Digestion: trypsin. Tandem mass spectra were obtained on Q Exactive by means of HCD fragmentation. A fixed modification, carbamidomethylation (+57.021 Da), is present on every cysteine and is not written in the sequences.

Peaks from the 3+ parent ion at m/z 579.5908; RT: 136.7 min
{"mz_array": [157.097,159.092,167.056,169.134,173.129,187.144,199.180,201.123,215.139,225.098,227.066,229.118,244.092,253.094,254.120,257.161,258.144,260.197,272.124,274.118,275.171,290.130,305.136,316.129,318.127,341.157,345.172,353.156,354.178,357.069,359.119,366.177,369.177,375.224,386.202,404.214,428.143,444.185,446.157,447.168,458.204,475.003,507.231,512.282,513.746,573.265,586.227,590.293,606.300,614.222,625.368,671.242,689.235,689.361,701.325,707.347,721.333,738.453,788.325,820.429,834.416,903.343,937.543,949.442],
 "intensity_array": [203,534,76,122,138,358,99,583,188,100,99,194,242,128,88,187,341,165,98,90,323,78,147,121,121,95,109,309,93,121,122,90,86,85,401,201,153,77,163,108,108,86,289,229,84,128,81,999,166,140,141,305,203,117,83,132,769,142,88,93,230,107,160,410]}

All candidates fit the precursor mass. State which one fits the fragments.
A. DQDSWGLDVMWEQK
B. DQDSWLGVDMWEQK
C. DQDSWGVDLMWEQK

DQDSWGVDLMWEQK, candidate C.

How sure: 99%
Fragment assignments:
  275.171 y2 +QK
  404.214 y3 +E
  590.293 y4 +W
  721.333 y5 +M
  834.416 y6 +L
  949.442 y7 +D
  244.092 b2 +DQ
  359.119 b3 +D
  446.157 b4 +S
  788.325 b7 +WGV
  903.343 b8 +D
  257.161 y2-18
  258.144 y2-17
  386.202 y3-18
  573.265 y4-17
  227.066 b2-17
  428.143 b4-18
  614.222 b5-18
  671.242 b6-18
  157.097 internal-GV
  201.123 internal-DL-28
  229.118 internal-DL
  272.124 internal-GVD
  274.118 internal-SW
  290.130 internal-MW-28
  316.129 internal-WE
  318.127 internal-MW
  444.185 internal-WEQ
  447.168 internal-MWE
  458.204 internal-WGVD
  159.092 immonium W